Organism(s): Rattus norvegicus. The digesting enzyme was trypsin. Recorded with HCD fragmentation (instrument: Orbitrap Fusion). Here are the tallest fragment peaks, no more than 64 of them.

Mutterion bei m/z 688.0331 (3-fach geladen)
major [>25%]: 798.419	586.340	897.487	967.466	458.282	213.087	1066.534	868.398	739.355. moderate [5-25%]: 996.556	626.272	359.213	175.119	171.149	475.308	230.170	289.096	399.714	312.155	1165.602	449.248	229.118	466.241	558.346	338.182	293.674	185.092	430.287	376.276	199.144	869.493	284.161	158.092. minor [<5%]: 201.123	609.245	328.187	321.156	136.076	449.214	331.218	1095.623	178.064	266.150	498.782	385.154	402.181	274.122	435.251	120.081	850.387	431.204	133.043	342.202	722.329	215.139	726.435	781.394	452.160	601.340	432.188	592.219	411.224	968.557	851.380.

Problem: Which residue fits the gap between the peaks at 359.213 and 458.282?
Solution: Observed 99.069, residue mass 99.068, matched to valine (V).

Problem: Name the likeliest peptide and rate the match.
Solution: (+229.16)-EVQPDVVVVELC(+57.02)QYR
Chance of being right: 99%

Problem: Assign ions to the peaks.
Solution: immonium C(cam) 133.043 | immonium Y 136.076 | y1-NH3 158.092 | internal VV-CO 171.149 | y1 175.119 | internal PD-CO 185.092 | internal VV 199.144 | internal VE-CO 201.123 | internal PD 213.087 | internal VE 229.118 | whole tag 230.170 | internal LC(+57.02) 274.122 | internal C(+57.02)Q 289.096 | internal PDV 312.155 | y2-NH3 321.156 | internal VVE 328.187 | a1 331.218 | y2 338.182 | internal VEL 342.202 | b1 359.213 | internal LC(+57.02)Q 402.181 | internal PDVV 411.224 | a2 430.287 | y3-NH3 449.214 | internal C(+57.02)QY 452.160 | b2 458.282 | y3 466.241 | a3 558.346 | b3 586.340 | y4-NH3 609.245 | y4 626.272 | y5-NH3 722.329 | y5 739.355 | b5-NH3 781.394 | b5 798.419 | y6-H2O 850.387 | y6 868.398 | a6 869.493 | b6 897.487 | y7 967.466 | a7 968.557 | b7 996.556 | y8 1066.534 | b8 1095.623 | y9 1165.602